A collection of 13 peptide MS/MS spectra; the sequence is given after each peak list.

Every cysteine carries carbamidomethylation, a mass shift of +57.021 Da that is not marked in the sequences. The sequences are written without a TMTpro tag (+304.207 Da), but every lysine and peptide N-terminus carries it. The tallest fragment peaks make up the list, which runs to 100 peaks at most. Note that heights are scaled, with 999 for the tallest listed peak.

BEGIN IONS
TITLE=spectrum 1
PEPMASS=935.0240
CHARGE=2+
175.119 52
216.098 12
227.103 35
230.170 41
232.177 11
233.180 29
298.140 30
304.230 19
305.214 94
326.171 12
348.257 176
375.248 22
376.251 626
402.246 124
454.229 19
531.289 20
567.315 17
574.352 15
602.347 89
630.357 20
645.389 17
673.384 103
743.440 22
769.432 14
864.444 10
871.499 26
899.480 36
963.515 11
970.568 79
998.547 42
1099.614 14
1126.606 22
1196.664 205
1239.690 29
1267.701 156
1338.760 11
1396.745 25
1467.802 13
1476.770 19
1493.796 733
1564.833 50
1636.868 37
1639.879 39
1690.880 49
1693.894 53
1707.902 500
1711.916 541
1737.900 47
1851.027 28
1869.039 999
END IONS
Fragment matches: prec at 1869.04; y14 at 1493.80; b1 at 376.25; y11 at 1196.66; a1 at 348.26; y12 at 1267.70; y4 at 402.25; b4 at 673.38; cleaved tag at 305.21; b3 at 602.35; y9 at 970.57; y1 at 175.12; b7 at 998.55; b6 at 899.48; PE internal at 227.10; PEA internal at 298.14; b9 at 1239.69; y8 at 871.50; y13 at 1396.75; b8 at 1126.61; y7 at 743.44; y5 at 531.29; y6 at 630.36; y14-NH3 at 1476.77; PEVQ internal at 454.23; a4 at 645.39; PEVQL internal at 567.32; a3 at 574.35; y10 at 1099.61; b11 at 1467.80; PEV internal at 326.17; b10 at 1338.76
Proposed peptide: APEAPEVQLVEGGLR
Est. probability: 0.99
Formula: C76[13C]7H138N20[15N]2O26; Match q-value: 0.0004; Protein match: Cell surface glycoprotein MUC18 (MCAM, A0A9F2WK63); Precursor neutral mass: 1868.033 Da; Order not fixed by the main ion series: G12-L14

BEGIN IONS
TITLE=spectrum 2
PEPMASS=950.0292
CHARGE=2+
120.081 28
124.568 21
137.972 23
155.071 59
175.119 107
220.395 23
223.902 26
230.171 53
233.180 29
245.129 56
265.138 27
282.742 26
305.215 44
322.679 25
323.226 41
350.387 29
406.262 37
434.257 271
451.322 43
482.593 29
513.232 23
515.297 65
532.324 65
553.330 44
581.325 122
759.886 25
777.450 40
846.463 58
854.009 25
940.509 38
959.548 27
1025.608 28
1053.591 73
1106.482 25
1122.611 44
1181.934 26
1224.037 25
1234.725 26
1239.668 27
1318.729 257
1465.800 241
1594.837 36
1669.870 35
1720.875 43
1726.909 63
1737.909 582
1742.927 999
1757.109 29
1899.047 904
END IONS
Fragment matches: prec at 1899.05; b1 at 434.26; y10 at 1318.73; y11 at 1465.80; b2 at 581.33; y1 at 175.12; b6 at 1053.59; y4 at 532.32; y4-NH3 at 515.30; y6 at 846.46; a2 at 553.33; y8 at 1122.61; cleaved tag at 305.22; b4 at 777.45; b5 at 940.51; a1 at 406.26; b10-NH3 at 1594.84; immonium F at 120.08; b7 at 1239.67; y7 at 959.55
Proposed peptide: EFPVYLWQPFLR
Est. probability: 0.99
Formula: C89[13C]7H136N18[15N]2O20; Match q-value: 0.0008; Protein match: Protein Niban (FAM129A, A0A9F2R2V3); Precursor neutral mass: 1898.044 Da; Order not fixed by the main ion series: P3-V4, P9-L11

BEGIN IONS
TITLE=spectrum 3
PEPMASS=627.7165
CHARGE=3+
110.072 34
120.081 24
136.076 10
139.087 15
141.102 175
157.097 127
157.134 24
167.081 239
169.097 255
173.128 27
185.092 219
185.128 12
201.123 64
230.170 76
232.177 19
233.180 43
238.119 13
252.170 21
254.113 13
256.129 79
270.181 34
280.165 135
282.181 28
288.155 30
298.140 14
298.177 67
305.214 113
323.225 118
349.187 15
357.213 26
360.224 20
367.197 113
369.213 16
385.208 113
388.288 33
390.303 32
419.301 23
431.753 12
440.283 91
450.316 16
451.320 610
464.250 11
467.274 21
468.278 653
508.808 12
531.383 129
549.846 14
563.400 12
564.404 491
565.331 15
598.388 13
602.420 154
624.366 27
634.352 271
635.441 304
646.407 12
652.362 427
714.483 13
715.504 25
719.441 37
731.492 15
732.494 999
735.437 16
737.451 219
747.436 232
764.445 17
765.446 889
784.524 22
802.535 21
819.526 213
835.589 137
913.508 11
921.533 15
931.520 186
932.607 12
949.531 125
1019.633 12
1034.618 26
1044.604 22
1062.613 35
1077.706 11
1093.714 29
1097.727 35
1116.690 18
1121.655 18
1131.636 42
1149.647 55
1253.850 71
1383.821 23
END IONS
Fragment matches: y4 at 732.49; b4 at 765.45; b1 at 468.28; y1 at 451.32; y2 at 564.40; b3 at 652.36; y3 at 635.44; b3-H2O at 634.35; PA internal at 169.10; PS-H2O internal at 167.08; b4-H2O at 747.44; PS internal at 185.09; a4 at 737.45; y5 at 819.53; b6-H2O at 931.52; PA-CO internal at 141.10; PSL-H2O internal at 280.17; PS-CO internal at 157.10; b6 at 949.53; SLPS internal at 385.21; cleaved tag at 305.21; a1 at 440.28; SPA internal at 256.13; PSL internal at 298.18; SL internal at 201.12; b8 at 1149.65; b8-H2O at 1131.64; b7 at 1062.61; SLS internal at 288.16; PAL internal at 282.18; SL-CO internal at 173.13; a3 at 624.37; a7 at 1034.62; AL-CO internal at 157.13; b7-H2O at 1044.60; a8 at 1121.66; y8 at 1116.69; LSPA internal at 369.21; a6 at 921.53; b2 at 565.33; y8-H2O++ at 549.85; y4-H2O at 714.48; SPA-H2O internal at 238.12; y6 at 932.61; AL internal at 185.13; y7 at 1019.63; immonium Y at 136.08
Proposed peptide: YPSLPSLSPALK
Est. probability: 0.99
Formula: C76[13C]14H147N15[15N]4O23; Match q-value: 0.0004; Protein match: Glycogen debranching enzyme (AGL, A0A9F2NVA4); Precursor neutral mass: 1880.128 Da; Order not fixed by the main ion series: none

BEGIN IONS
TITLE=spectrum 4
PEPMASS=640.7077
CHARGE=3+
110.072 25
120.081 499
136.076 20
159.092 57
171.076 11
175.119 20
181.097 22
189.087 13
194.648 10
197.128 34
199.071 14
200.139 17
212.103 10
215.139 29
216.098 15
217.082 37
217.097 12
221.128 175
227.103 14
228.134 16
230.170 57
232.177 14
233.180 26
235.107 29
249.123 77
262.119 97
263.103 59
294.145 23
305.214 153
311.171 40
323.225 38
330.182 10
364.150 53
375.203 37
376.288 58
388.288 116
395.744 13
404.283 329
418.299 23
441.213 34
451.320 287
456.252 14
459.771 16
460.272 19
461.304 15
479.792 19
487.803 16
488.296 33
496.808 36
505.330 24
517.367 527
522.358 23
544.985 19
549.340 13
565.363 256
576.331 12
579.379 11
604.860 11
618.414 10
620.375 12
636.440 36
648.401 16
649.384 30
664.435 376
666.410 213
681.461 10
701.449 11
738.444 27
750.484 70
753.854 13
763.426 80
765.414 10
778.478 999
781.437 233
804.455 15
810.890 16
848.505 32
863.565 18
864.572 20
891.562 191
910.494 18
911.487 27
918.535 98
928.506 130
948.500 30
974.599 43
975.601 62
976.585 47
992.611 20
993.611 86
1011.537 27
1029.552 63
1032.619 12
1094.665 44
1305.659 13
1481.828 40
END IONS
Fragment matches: b4 at 778.48; b2 at 517.37; immonium F at 120.08; b3 at 664.44; b1 at 404.28; y1 at 451.32; y2 at 565.36; y4 at 781.44; y3 at 666.41; b5 at 891.56; TF-CO internal at 221.13; cleaved tag at 305.21; y5 at 928.51; FN internal at 262.12; y4-H2O at 763.43; TF internal at 249.12; a4 at 750.48; y6 at 1029.55; FD internal at 263.10; a1 at 376.29; TFD internal at 364.15; b6-H2O at 974.60; DT internal at 217.08; LFN internal at 375.20; a3 at 636.44; IT-H2O internal at 197.13; y3-NH3 at 649.38; IT internal at 215.14; FD-CO internal at 235.11; y5-NH3 at 911.49; y6-H2O at 1011.54; a5 13C at 864.57; b6 at 992.61; a5 at 863.57; y5-H2O at 910.49; NI-CO internal at 200.14; y3-H2O at 648.40; NI internal at 228.13; TN internal at 216.10; DT-H2O internal at 199.07; DT-CO internal at 189.09
Proposed peptide: VLFNITFDTNK
Est. probability: 0.99
Formula: C77[13C]14H144N16[15N]4O24; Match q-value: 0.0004; Protein match: Synembryn (RIC8A, A0A9F5MRS4); Precursor neutral mass: 1919.101 Da; Order not fixed by the main ion series: none

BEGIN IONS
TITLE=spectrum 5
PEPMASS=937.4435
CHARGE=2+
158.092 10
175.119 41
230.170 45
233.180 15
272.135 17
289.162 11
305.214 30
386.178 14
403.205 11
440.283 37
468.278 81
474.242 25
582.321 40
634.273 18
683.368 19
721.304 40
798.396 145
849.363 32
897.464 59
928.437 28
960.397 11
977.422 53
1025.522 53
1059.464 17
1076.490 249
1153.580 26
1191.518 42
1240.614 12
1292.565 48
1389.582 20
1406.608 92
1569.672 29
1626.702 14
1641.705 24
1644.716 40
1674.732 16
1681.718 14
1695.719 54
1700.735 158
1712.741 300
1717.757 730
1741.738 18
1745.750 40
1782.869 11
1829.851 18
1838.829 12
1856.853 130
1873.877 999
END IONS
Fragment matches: prec at 1873.88; y9 at 1076.49; b4 at 798.40; y12 at 1406.61; b1 at 468.28; b5 at 897.46; y8 at 977.42; b6 at 1025.52; y11 at 1292.57; y10 at 1191.52; y1 at 175.12; y6 at 721.30; b2 at 582.32; a1 at 440.28; y7 at 849.36; cleaved tag at 305.21; prec-H2O++ at 928.44; b7 at 1153.58; y4 at 474.24; y12-NH3 at 1389.58; b3 at 683.37; y5 at 634.27; y2-NH3 at 272.14; y9-NH3 at 1059.46; y3-NH3 at 386.18; b8 at 1240.61; y3 at 403.21; y8-NH3 at 960.40; y2 at 289.16; y1-NH3 at 158.09
Proposed peptide: YNTDVQQSCANNR
Est. probability: 0.99
Formula: C69[13C]7H121N23[15N]2O28S; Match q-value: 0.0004; Protein match: Nidogen-1 (NID1, A0A9F2R418); Precursor neutral mass: 1872.872 Da; Order not fixed by the main ion series: none

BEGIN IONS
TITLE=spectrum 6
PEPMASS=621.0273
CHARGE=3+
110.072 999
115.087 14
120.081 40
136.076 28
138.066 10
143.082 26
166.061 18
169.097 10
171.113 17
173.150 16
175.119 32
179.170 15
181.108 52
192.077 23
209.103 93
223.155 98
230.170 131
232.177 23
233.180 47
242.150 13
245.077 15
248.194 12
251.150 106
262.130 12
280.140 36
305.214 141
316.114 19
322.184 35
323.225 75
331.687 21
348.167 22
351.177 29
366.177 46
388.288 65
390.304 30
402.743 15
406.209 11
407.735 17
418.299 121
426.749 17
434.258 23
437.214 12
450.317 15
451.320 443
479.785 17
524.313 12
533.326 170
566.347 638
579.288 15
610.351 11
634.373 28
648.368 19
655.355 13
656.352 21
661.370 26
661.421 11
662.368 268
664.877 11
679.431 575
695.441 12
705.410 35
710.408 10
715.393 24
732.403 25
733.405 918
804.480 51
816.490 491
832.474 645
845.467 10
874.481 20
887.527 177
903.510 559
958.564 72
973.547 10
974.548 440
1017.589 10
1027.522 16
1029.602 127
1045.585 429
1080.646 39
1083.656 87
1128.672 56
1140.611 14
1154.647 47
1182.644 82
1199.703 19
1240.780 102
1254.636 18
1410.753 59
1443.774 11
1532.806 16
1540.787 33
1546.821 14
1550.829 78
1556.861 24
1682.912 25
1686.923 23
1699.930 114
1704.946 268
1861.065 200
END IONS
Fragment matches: immonium H at 110.07; b4 at 733.41; b5 at 832.47; y2 at 566.35; y3 at 679.43; b6 at 903.51; y4 at 816.49; y1 at 451.32; b7 at 974.55; b8 at 1045.59; b3 at 662.37; prec at 1861.07; y5 at 887.53; b2 at 533.33; cleaved tag at 305.21; y7 at 1029.60; b1 at 418.30; HL internal at 251.15; HL-CO internal at 223.16; AH internal at 209.10; b9 at 1182.64; y6 at 958.56; b11 at 1410.75; y8 at 1128.67; AH-CO internal at 181.11; a5 at 804.48; a9 at 1154.65; HLD internal at 366.18; AAH internal at 280.14; a4 at 705.41; a1 at 390.30; AAAH internal at 351.18; a3 at 634.37; AA internal at 143.08; b4-H2O at 715.39; DEA internal at 316.11; y9 at 1199.70; b10++ at 648.37; AV internal at 171.11; y6++ at 479.79; DE internal at 245.08; AA-CO internal at 115.09; AVA internal at 242.15; AHLD internal at 437.21; y10++ at 664.88; y11 at 1443.77; y3-H2O at 661.42; a8 at 1017.59
Proposed peptide: LDEAVAAAHLDK
Est. probability: 0.99
Formula: C70[13C]14H139N17[15N]4O25; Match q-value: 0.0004; Protein match: Adenosylhomocysteinase (AHCY, A0A9F2WEB1); Precursor neutral mass: 1860.060 Da; Order not fixed by the main ion series: none

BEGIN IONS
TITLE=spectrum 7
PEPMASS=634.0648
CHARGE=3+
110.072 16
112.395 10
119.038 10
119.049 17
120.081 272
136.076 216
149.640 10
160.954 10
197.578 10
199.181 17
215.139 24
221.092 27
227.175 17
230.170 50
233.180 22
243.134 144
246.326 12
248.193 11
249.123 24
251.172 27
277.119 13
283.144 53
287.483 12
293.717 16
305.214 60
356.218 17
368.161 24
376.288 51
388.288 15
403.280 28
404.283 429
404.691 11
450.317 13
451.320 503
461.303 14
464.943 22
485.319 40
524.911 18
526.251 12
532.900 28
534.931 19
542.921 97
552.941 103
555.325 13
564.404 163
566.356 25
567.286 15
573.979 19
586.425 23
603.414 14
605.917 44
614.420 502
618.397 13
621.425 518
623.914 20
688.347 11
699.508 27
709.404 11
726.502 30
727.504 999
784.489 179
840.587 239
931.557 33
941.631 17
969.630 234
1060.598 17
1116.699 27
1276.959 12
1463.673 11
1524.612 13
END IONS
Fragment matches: b4 at 727.50; y3 at 621.43; y1 at 451.32; b3 at 614.42; b1 at 404.28; immonium F at 120.08; b5 at 840.59; b6 at 969.63; immonium Y at 136.08; y4 at 784.49; y2 at 564.40; LE internal at 243.13; cleaved tag at 305.21; a1 at 376.29; y5 at 931.56; b7 at 1116.70; YG internal at 221.09; a4 at 699.51; PLLLE internal at 566.36; LE-CO internal at 215.14; EF-CO internal at 249.12; FYG internal at 368.16; a3 at 586.43; a6 at 941.63; LL internal at 227.18; LL-CO internal at 199.18; LLE internal at 356.22; y6 at 1060.60; y3-H2O at 603.41; EF internal at 277.12
Proposed peptide: VPLLLEFYGLK
Est. probability: 0.99
Formula: C81[13C]14H152N14[15N]4O21; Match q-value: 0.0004; Protein match: Neutral alpha-glucosidase AB (GANAB, A0A9F2RC19); Precursor neutral mass: 1899.173 Da; Order not fixed by the main ion series: P2-L3

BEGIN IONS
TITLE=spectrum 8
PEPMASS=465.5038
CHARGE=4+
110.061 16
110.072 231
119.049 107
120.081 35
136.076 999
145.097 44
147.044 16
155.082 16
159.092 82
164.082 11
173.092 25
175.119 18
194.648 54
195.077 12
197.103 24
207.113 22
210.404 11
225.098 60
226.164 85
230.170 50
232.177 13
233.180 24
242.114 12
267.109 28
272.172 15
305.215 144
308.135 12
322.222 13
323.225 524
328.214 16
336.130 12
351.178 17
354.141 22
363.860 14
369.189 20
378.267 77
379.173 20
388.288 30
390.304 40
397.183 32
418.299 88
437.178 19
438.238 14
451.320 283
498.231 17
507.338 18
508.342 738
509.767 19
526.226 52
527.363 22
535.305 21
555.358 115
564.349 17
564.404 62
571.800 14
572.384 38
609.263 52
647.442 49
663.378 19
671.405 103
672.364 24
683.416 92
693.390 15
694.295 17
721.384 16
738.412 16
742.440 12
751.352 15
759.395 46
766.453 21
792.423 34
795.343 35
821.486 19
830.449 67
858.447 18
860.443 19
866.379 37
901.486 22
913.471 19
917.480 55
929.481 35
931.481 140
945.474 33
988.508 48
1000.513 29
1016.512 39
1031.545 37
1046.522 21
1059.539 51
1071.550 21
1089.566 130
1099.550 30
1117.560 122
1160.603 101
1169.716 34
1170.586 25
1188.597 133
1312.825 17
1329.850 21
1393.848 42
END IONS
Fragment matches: immonium Y at 136.08; y2 at 508.34; y1 at 451.32; immonium H at 110.07; cleaved tag at 305.22; b6 at 931.48; b8 at 1188.60; a7 at 1089.57; b7 at 1117.56; y3 at 671.41; a8 at 1160.60; y1++ at 226.16; immonium W at 159.09; SH internal at 225.10; b7-H2O at 1099.55; HE internal at 267.11; b8-H2O at 1170.59; SH-CO internal at 197.10; SHE internal at 354.14; b6-H2O at 913.47; y4 at 742.44; SHE-H2O internal at 336.13
Proposed peptide: ATSHETWAYGK
Est. probability: 0.99
Formula: C72[13C]14H129N17[15N]4O24; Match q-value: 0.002; Protein match: Alpha-actinin-2 (LOC103049266, A0A9F2WJN7); Precursor neutral mass: 1857.986 Da; Order not fixed by the main ion series: A1-T6

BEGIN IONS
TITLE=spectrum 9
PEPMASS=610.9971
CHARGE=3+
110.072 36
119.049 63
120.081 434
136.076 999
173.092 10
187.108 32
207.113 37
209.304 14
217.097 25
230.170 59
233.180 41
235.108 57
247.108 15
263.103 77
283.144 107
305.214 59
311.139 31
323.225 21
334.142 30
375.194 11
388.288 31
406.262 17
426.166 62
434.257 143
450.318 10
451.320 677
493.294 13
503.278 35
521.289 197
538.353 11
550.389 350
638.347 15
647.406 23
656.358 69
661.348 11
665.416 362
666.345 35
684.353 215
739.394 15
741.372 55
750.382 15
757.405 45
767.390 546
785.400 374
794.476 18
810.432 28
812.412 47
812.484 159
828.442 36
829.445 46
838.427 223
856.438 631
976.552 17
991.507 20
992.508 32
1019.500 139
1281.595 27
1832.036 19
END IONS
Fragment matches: immonium Y at 136.08; y1 at 451.32; b5 at 856.44; b4-H2O at 767.39; immonium F at 120.08; b4 at 785.40; y3 at 665.42; y2 at 550.39; b5-H2O at 838.43; b3 at 684.35; b2 at 521.29; y4 at 812.48; b1 at 434.26; b6 at 1019.50; YF-CO internal at 283.14; FD internal at 263.10; a3 at 656.36; YFD internal at 426.17; cleaved tag at 305.21; AY internal at 235.11; a4 at 757.41; AY-CO internal at 207.11; a5 at 828.44; b2-H2O at 503.28; b3-H2O at 666.35; YF internal at 311.14; b8 at 1281.60; y3-H2O at 647.41; a6 at 991.51; y4-H2O at 794.48; a1 at 406.26; a2 at 493.29; TA internal at 173.09
Proposed peptide: ESYTAYFDVK
Est. probability: 0.99
Formula: C73[13C]14H129N13[15N]4O25; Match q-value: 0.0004; Protein match: Complement C3 (C3, A0A9F2KVZ1); Precursor neutral mass: 1829.969 Da; Order not fixed by the main ion series: none

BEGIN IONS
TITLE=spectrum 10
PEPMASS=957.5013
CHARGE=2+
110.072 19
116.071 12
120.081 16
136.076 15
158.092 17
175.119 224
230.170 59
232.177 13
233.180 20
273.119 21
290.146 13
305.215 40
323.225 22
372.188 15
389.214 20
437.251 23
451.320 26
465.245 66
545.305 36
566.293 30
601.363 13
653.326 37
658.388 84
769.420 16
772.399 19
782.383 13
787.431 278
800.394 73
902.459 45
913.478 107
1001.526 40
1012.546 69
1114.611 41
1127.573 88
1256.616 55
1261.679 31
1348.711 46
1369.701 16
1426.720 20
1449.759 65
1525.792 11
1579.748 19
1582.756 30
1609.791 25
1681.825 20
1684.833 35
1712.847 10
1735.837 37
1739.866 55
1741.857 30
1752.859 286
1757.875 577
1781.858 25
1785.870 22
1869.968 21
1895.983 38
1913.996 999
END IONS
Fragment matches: prec at 1914.00; y7 at 787.43; y1 at 175.12; b5 at 913.48; b7 at 1127.57; y6 at 658.39; b4 at 800.39; b6 at 1012.55; b1 at 465.25; y13 at 1449.76; b8 at 1256.62; y12 at 1348.71; y8 at 902.46; y10 at 1114.61; cleaved tag at 305.22; y9 at 1001.53; b3 at 653.33; y5 at 545.31; y11 at 1261.68; b2 at 566.29; a1 at 437.25; y2-NH3 at 273.12; b10 at 1426.72; y3 at 389.21; a4 at 772.40; y1-NH3 at 158.09; b9 at 1369.70; y7-H2O at 769.42; immonium F at 120.08; y3-NH3 at 372.19; b4-H2O at 782.38; y2 at 290.15; b11 at 1525.79
Proposed peptide: CTSFLVDELGVVDR
Est. probability: 0.99
Formula: C77[13C]7H137N19[15N]2O27S; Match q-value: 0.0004; Protein match: Mitofusin-2 (MFN2, A0A9F2RA31); Precursor neutral mass: 1912.988 Da; Order not fixed by the main ion series: none

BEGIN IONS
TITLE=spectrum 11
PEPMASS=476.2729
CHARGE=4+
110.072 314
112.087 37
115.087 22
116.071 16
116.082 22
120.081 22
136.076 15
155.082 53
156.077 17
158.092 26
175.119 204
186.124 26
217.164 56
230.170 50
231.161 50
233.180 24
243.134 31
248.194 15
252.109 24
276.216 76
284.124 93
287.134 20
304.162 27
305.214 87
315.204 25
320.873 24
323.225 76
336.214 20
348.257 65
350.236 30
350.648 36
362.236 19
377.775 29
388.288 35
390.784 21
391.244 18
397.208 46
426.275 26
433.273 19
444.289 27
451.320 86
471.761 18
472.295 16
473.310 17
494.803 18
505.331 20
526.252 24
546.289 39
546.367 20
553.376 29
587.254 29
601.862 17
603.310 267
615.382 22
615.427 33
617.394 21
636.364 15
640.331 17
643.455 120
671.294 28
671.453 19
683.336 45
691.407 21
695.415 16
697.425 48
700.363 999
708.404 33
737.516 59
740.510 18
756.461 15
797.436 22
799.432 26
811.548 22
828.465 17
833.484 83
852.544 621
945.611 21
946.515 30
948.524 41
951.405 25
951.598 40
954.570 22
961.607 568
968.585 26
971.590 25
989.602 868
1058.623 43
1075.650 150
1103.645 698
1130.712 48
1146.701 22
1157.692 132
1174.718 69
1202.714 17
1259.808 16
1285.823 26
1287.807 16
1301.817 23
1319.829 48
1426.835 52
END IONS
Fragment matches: y6 at 700.36; b3 at 989.60; b4 at 1103.65; b2 at 852.54; a3 at 961.61; immonium H at 110.07; y5 at 603.31; y1 at 175.12; a4 at 1075.65; PGE internal at 284.12; cleaved tag at 305.21; a5 at 1174.72; b1 at 737.52; PG internal at 155.08; PGEL internal at 397.21; y6-NH3 at 683.34; y4 at 546.29; immonium R-NH3 at 112.09; EL internal at 243.13; y2 at 304.16; y1-NH3 at 158.09; y7 at 799.43; b3-H2O at 971.59; PGELE internal at 526.25; HN internal at 252.11; y2-NH3 at 287.13; b5++ at 601.86; b5 at 1202.71
Proposed peptide: KDHNVPGELER
Est. probability: 0.99
Formula: C70[13C]14H138N20[15N]4O25; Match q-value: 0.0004; Protein match: Myosin-10-like isoform X2 (LOC103062396, A0A9F5J1D4); Precursor neutral mass: 1901.062 Da; Order not fixed by the main ion series: E8-L9

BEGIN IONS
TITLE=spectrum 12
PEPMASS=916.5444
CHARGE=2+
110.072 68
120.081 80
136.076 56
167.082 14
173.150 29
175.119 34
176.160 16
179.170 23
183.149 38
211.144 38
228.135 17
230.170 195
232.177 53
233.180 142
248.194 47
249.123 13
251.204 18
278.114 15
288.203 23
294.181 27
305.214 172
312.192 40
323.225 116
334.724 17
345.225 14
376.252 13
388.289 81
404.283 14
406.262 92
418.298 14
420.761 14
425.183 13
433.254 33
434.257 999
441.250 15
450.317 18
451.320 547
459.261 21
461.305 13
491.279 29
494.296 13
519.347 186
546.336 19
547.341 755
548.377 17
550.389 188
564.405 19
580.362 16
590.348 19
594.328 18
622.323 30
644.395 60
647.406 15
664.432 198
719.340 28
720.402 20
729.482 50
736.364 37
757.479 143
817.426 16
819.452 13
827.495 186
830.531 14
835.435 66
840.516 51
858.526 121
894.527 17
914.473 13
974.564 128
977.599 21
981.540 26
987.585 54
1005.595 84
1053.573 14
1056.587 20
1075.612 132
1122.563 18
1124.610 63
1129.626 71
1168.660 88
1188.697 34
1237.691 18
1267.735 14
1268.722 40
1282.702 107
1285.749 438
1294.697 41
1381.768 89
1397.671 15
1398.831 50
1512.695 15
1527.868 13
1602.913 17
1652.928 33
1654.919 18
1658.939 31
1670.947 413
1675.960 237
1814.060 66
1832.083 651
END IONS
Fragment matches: b1 at 434.26; b2 at 547.34; prec at 1832.08; y1 at 451.32; y8 at 1285.75; y3 at 664.43; y2 at 550.39; a2 at 519.35; y4 at 827.50; cleaved tag at 305.21; b4 at 757.48; y6 at 1075.61; y5 at 974.56; b5 at 858.53; b8 at 1282.70; a1 at 406.26; b9 at 1381.77; b7 at 1168.66; b6 at 1005.60; immonium F at 120.08; b3 at 644.40; immonium Y at 136.08; b6-H2O at 987.59; b5-H2O at 840.52; a4 at 729.48; y9 at 1398.83; PLT internal at 312.19; y8-NH3 at 1268.72; IP internal at 211.14; IP-CO internal at 183.15; PLTFYN internal at 736.36; y7 at 1188.70; PLTFY internal at 622.32; PLT-H2O internal at 294.18; a6 at 977.60; PLTF internal at 459.26; y3-NH3 at 647.41; YN internal at 278.11; a5 at 830.53; y8-H2O at 1267.74; FYN internal at 425.18; TF internal at 249.12
Proposed peptide: EIPLTFYNVK
Est. probability: 0.99
Formula: C75[13C]14H140N14[15N]4O22; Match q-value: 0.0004; Protein match: Periostin (POSTN, A0A9F2WF84); Precursor neutral mass: 1831.074 Da; Order not fixed by the main ion series: none

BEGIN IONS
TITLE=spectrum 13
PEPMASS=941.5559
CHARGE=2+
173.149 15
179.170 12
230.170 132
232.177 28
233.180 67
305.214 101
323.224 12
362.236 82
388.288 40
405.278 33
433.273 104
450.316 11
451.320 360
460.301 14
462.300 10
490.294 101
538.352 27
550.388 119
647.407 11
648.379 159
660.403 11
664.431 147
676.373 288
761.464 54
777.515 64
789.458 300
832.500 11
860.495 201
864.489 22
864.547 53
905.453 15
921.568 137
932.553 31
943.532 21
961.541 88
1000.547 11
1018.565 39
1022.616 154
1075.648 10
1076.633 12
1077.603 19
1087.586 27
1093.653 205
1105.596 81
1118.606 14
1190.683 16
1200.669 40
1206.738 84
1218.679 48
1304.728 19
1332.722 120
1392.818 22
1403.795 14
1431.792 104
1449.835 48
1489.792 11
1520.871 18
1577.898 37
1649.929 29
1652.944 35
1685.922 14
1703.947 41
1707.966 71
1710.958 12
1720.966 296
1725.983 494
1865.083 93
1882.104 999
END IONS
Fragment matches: prec at 1882.10; y1 at 451.32; b5 at 789.46; b4 at 676.37; y8 at 1093.65; b6 at 860.50; a4 at 648.38; y7 at 1022.62; y3 at 664.43; y6 at 921.57; b11 at 1332.72; y2 at 550.39; b12 at 1431.79; b2 at 433.27; cleaved tag at 305.21; b3 at 490.29; b7 at 961.54; y9 at 1206.74; b1 at 362.24; b9 at 1105.60; y4 at 777.52; a5 at 761.46; y5 at 864.55; b10 at 1218.68; y11 at 1449.84; b10-H2O at 1200.67; b8 at 1018.57; a2 at 405.28; prec-H2O++ at 932.55; b9-H2O at 1087.59; y10 at 1392.82; b7-H2O at 943.53; a9 at 1077.60; a11 at 1304.73; y12 at 1520.87; a10 at 1190.68; a12 at 1403.80; y8-NH3 at 1076.63; b8-H2O at 1000.55; a6 at 832.50; y3-NH3 at 647.41; y8-H2O at 1075.65; a3 at 462.30
Proposed peptide: GAGWIATGSLNVK
Est. probability: 0.99
Formula: C73[13C]14H142N18[15N]4O23; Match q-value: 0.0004; Protein match: Nebulin-related-anchoring protein (NRAP, A0A9F2R2M4); Precursor neutral mass: 1881.097 Da; Order not fixed by the main ion series: none

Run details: Sample source (organism): Python bivittatus. The study asks how post-prandial cardiac hypertrophy in Burmese pythons regresses during fasting after a meal. Python ventricular tissue from several feeding timepoints (2 pythons per timepoint, 2 preparations per ventricle) was profiled by TMT-based proteomics alongside transcriptomics, and FoxO1 function was tested in cultured cardiomyocytes treated with post-fed python plasma. Protease for the digest: trypsin. Recorded on Q Exactive HF-X. Where isotope peaks gave a fragment's charge, it was converted to its singly charged m/z.